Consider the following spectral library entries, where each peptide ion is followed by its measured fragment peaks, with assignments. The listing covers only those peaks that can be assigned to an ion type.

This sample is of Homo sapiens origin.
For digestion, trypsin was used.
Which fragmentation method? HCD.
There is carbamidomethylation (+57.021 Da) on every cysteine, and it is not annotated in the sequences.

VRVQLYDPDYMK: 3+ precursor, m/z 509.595
129.1020	7	y_1-H2O
130.0861	6	y_1-NH3
136.0754	100	imm(Y)
147.1124	11	y_1
185.0908	5	internal DP-CO
213.0865	21	internal DP
239.1496	14	b_2-NH3
242.1547	7	b_4++
251.1020	5	internal YD-CO
256.1763	8	b_2
278.1527	10	y_2
279.0967	13	internal YD
327.1510	16	y_5++
328.1136	9	internal DPD
355.2440	6	b_3
376.1493	25	y_6-NH3++
441.2156	18	y_3
455.3078	9	a_4
483.3027	56	b_4
491.1755	5	internal YDPD
507.1892	4	internal PDYM
556.2424	11	y_4
568.3916	40	a_5
579.3600	6	b_5-NH3
596.3864	58	b_5
653.2946	64	y_5
731.4540	4	a_6
759.4518	5	b_6
768.3216	15	y_6
874.4761	11	b_7
931.3826	6	y_7
Match confidence: firm

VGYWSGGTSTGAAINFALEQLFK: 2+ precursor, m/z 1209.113
294.1810	24	y_2
320.1605	24	b_3
478.2482	28	a_4
506.2434	30	b_4
535.3250	26	y_4
777.4426	31	y_6
848.4860	31	y_7
995.5646	72	y_8
1293.7174	42	y_11
1421.7965	77	y_13
1609.8464	96	y_15
1824.9282	100	y_18
Match confidence: firm

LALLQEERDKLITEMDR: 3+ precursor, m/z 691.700
157.1340	53	a_2
175.1192	100	y_1
185.1287	80	b_2
187.1445	22	internal IT-CO
215.1396	21	internal IT
242.1504	16	internal LQ
298.2128	20	b_3
630.3289	20	y_10-NH3++
651.2726	42	y_5
764.3603	46	y_6
831.9120	69	y_13++
877.4532	49	y_7
888.4526	57	y_14++
888.9498	68	y_14++ isotope
936.4869	18	y_15-NH3++
944.9957	71	y_15++
980.5203	42	y_16++
Match confidence: good